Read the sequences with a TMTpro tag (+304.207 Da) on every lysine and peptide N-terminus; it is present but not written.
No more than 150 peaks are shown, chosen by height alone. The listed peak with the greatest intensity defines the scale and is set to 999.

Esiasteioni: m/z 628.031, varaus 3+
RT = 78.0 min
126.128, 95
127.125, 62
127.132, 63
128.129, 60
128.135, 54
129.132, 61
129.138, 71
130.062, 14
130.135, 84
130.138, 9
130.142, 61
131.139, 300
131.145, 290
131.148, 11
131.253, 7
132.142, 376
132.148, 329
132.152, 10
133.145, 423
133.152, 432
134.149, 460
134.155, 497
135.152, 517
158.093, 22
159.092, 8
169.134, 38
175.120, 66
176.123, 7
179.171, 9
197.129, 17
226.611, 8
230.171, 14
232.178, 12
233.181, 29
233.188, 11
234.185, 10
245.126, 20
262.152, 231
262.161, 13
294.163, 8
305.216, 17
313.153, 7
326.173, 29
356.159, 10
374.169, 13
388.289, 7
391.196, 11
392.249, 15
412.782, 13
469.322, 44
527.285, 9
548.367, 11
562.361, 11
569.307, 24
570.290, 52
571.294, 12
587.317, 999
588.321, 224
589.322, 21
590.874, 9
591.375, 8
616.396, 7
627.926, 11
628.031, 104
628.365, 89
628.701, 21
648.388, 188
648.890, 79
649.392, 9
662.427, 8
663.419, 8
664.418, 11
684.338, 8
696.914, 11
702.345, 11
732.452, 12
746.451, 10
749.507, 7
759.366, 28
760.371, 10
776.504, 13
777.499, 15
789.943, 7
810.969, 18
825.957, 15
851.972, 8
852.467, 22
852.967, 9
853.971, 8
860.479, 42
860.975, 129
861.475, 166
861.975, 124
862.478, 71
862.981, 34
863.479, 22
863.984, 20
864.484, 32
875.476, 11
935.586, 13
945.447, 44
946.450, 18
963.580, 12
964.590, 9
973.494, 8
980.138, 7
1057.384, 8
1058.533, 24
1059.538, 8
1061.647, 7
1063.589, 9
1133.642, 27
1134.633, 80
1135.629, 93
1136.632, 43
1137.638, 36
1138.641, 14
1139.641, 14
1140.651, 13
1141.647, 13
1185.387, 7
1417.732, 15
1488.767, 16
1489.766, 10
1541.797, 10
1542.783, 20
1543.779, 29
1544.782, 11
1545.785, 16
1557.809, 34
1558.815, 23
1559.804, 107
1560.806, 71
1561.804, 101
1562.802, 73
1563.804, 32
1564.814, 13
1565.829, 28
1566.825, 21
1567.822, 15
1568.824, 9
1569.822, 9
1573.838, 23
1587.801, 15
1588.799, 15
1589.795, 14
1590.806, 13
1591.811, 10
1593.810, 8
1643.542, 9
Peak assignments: 126.128 = reporter | 127.125 = reporter | 127.132 = reporter | 128.129 = reporter | 128.135 = reporter | 129.132 = reporter | 129.138 = reporter | 130.135 = reporter | 130.138 = reporter | 130.142 = reporter | 131.139 = reporter | 131.145 = reporter | 131.148 = reporter | 132.142 = reporter | 132.148 = reporter | 132.152 = reporter | 133.145 = reporter | 133.152 = reporter | 134.149 = reporter | 134.155 = reporter | 135.152 = reporter | 158.093 = y1-NH3 | 159.092 = imm(W) | 169.134 = internal PV-CO | 175.120 = y1 | 176.123 = y1 iso1 | 197.129 = internal PV | 245.126 = y2-NH3 | 262.152 = y2 | 294.163 = y5(2+) | 305.216 = cleaved tag | 326.173 = internal PVE | 374.169 = y3-NH3 | 391.196 = y3 | 392.249 = b1 | 412.782 = b2(2+) | 469.322 = b3(2+) | 562.361 = b4(2+) | 569.307 = y5-H2O | 570.290 = y5-NH3 | 571.294 = y5-NH3 iso1 | 587.317 = y5 | 588.321 = y5 iso1 | 589.322 = y5 iso2 | 590.874 = b5(2+) | 591.375 = b5(2+) iso1 | 628.031 = precursor(3+) | 628.365 = precursor(3+) iso1 | 628.701 = precursor(3+) iso2 | 648.388 = b6(2+) | 648.890 = b6(2+) iso1 | 649.392 = b6(2+) iso2 | 684.338 = y6-H2O | 696.914 = b7(2+) | 702.345 = y6 | 746.451 = b8(2+) | 759.366 = y7 | 760.371 = y7 iso1 | 810.969 = b9(2+) | 945.447 = y8 | 946.450 = y8 iso1 | 1058.533 = y9 | 1059.538 = y9 iso1
Rank 1: SKLWGDPVESR
Est. probability: 99%
PTMs: only the fixed ones
Formula: C72[13C]14H138N18[15N]4O24
Monoisotopic mass: 1881.0605 Da
Intensity explained: 76%
Cleavages seen: 10 of 10
Protein: SH3 and multiple ankyrin repeat domains protein 3 (Shank3, Q4ACU6)
Position in protein: 1471-1481
Species: Mus musculus
Precursor neutral mass: 1881.071 Da
Order not shown by the fragments: none

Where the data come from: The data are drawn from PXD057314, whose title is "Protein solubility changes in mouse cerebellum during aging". organism=Mus musculus. Sample conditions: run type: fraction series; material: cerebellum; fraction: 20. Proteins were cut into peptides with trypsin. The instrument was Orbitrap Exploris 480, and the fragmentation method was HCD.